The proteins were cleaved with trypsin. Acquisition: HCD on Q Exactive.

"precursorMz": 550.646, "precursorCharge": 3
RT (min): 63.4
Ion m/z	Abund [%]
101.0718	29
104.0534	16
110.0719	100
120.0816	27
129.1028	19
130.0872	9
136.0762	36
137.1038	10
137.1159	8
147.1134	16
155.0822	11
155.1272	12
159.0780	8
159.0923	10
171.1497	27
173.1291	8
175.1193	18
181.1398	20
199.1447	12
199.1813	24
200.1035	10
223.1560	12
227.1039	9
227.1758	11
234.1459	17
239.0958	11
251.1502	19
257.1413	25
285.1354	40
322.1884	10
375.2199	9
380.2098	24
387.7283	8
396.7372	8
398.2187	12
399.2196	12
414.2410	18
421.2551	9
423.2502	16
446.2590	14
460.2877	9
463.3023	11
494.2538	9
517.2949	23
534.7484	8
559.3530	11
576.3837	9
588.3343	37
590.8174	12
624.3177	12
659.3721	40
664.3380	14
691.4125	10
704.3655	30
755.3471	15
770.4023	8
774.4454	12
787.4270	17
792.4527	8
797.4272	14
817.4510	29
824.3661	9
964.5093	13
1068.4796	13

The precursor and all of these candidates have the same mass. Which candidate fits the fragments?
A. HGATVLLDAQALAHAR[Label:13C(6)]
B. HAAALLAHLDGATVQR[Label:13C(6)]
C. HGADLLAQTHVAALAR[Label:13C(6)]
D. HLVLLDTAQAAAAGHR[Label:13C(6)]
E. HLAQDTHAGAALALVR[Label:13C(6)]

Answer: D

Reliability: very strong
Peak assignments:
imm Q 101.0718
imm H 110.0719
y1+ 181.1398
int AAG 200.1035
a2+ 223.1560
b2+ 251.1502
y3+ 375.2199
b7-H2O++ 387.7283
b7++ 396.7372
b8-H2O++ 423.2502
y4+ 446.2590
b4+ 463.3023
y5+ 517.2949
b5+ 576.3837
y6+ 588.3343
y7+ 659.3721
b6+ 691.4125
y8-NH3+ 770.4023
b7-H2O+ 774.4454
y8+ 787.4270
b7+ 792.4527